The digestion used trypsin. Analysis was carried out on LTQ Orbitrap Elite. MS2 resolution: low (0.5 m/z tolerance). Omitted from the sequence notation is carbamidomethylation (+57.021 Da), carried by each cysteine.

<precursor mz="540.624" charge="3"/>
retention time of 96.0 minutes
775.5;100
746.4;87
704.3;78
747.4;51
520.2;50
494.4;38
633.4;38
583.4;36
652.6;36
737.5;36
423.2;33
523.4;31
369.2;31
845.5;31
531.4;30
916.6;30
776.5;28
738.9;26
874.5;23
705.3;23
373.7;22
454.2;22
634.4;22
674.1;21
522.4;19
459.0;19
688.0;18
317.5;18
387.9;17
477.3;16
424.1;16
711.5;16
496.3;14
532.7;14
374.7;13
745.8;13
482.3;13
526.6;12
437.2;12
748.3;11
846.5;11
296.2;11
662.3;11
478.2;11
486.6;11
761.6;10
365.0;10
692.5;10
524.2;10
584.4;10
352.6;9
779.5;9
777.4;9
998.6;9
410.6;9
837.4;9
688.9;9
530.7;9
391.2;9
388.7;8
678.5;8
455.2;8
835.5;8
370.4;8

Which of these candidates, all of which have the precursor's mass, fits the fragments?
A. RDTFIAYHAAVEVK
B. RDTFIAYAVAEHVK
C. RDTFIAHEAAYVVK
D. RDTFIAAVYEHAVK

The answer is D. Compare the matched b and y ions: 10 for A, 11 for B, 11 for C and 20 for D.

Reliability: very high, 99%
Explained peaks: 317.5 -> b5^2 or y3, 373.7 -> y6^2, 423.2 -> y7^2, 454.2 -> y4, 455.2 -> y4 iso1, 459.0 -> y8^2 or b12^3, 494.4 -> y9^2, 520.2 -> b4, 583.4 -> y5, 584.4 -> y5 iso1, 633.4 -> b5, 652.6 -> b11^2, 688.0 -> b12^2, 704.3 -> b6, 705.3 -> b6 iso1, 737.5 -> b13^2, 746.4 -> y6, 747.4 -> y6 iso1, 775.5 -> b7, 776.5 -> b7 iso1, 845.5 -> y7, 846.5 -> y7 iso1, 874.5 -> b8, 916.6 -> y8